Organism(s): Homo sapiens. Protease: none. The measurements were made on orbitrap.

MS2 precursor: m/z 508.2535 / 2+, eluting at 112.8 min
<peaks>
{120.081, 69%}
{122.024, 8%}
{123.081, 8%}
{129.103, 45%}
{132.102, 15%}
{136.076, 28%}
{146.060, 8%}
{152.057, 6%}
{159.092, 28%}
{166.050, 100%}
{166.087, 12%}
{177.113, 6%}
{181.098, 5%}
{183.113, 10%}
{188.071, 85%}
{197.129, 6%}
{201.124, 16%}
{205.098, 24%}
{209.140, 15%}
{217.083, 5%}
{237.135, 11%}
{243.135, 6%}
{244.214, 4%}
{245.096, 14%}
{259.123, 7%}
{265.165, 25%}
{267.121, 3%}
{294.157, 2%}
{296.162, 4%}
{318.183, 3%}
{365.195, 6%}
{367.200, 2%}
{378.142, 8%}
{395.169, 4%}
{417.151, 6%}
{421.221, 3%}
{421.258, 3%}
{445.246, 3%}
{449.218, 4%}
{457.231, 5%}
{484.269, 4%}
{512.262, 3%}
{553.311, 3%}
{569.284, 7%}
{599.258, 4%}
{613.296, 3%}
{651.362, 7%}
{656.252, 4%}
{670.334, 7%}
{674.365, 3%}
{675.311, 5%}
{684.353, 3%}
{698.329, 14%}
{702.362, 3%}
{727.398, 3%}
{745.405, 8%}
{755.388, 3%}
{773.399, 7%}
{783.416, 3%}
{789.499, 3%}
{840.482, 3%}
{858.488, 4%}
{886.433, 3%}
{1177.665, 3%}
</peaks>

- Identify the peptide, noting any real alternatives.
  HVGAFGELW
Confidence: confident

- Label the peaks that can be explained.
  m/z 120.081: immonium F
m/z 159.092: immonium W
m/z 205.098: y1
m/z 209.140: a2
m/z 698.329: b7
m/z 237.135: b2
m/z 670.334: a7
m/z 569.284: b6
m/z 365.195: b4
m/z 484.269: a5
m/z 512.262: b5
m/z 318.183: y2
m/z 294.157: b3